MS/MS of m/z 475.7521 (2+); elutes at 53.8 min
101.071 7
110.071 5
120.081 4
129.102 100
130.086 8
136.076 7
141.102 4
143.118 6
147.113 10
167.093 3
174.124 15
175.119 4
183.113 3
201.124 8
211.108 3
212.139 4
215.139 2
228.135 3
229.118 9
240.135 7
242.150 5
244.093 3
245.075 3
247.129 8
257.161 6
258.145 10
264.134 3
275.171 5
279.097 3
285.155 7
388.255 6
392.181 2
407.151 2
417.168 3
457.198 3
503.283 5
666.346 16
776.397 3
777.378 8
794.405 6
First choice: [Carbamidomethyl]-VQYDLQK
Confidence: 90%
Modifications: carbamidomethylation on the N-terminus
Elemental formula: C42H67N11O14
Calculated mass: 949.4869 Da
Precursor mass error: +2.9 ppm
Explained intensity: 73%
Cleavages seen: 6 of 6
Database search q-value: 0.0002
From protein: Desmoplakin (DSP, P15924)
Location: 1510-1516
Measured neutral mass: 949.490 Da
Order taken from the database: none
Interpreted peaks: 129.102 a1 | 666.346 y5 | 147.113 y1 | 258.145 y2-17 | 229.118 DL internal | 130.086 y1-17 | 201.124 DL-28 internal | 777.378 y6-17 | 101.071 imm(Q) | 285.155 b2 | 136.076 imm(Y) | 257.161 a2 | 794.405 y6 | 388.255 y3 | 275.171 y2 | 503.283 y4 | 242.150 LQ internal | 279.097 YD internal | 776.397 y6-18 | 392.181 YDL internal

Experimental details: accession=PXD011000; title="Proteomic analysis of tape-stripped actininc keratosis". The sample material stems from Homo sapiens. The sample: material: skin stratum corneum (tape strip); clinical group: actinic keratosis lesion. The digesting enzyme was trypsin. The mass spectrometer used was Q Exactive, with HCD as the fragmentation method.